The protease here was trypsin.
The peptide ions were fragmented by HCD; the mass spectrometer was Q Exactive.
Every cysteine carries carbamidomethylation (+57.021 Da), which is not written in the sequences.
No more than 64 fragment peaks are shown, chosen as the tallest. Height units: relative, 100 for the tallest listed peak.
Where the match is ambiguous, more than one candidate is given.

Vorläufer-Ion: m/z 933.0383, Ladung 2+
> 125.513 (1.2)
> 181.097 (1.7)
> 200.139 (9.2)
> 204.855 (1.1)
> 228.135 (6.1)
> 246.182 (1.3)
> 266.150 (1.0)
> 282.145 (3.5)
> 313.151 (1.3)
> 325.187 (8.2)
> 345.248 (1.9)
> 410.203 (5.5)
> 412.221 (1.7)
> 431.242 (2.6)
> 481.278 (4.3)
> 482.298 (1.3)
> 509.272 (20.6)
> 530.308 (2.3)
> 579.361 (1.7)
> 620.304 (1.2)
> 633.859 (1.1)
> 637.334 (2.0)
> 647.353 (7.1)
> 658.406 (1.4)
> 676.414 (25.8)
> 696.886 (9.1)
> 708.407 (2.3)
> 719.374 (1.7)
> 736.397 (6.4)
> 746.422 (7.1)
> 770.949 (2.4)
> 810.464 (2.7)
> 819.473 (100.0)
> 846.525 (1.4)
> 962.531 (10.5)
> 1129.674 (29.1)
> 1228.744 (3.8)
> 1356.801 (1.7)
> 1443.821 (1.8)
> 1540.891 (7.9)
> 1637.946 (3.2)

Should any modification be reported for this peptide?
No, there is none to report.

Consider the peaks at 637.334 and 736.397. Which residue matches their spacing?
Observed difference: 99.063. Matching residue: valine (V). Residue mass: 99.068.

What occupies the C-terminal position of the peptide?
K (lysine).

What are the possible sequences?
- NLPPSGAVPVSGIPPHVVK | secure

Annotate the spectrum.
819.47 (y17^2), 1129.67 (y11), 676.41 (y6), 509.27 (b5), 200.14 (a2), 325.19 (b3), 1540.89 (y16), 736.40 (b8), 228.14 (b2), 410.20 (int PPSGA), 481.28 (a5), 1228.74 (y12), 282.15 (int PPS), 1637.95 (y17), 431.24 (int PPHV), 770.95 (y16^2), 530.31 (int PPHVV), 708.41 (a8), 637.33 (b7), 345.25 (y3), 1443.82 (y15), 579.36 (y5), 412.22 (int PSGAV), 719.37 (b8-17), 1356.80 (y14), 846.53 (y8), 246.18 (y2), 313.15 (int PSGA), 620.30 (b7-17)

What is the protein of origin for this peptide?
Ras GTPase-activating protein-binding protein 1 (RCJMB04_1j5, Q5ZMN1, Gallus gallus), residues 258 to 276 (other genes whose proteins hold it: 1).

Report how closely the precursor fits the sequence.
Theory gives m/z 933.0358; the error is then +2.7 ppm.

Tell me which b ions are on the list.
b2, b3, b5, b7 and b8.

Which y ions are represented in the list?
y2, y3, y5, y6, y8, y11, y12, y14, y15, y16 and y17.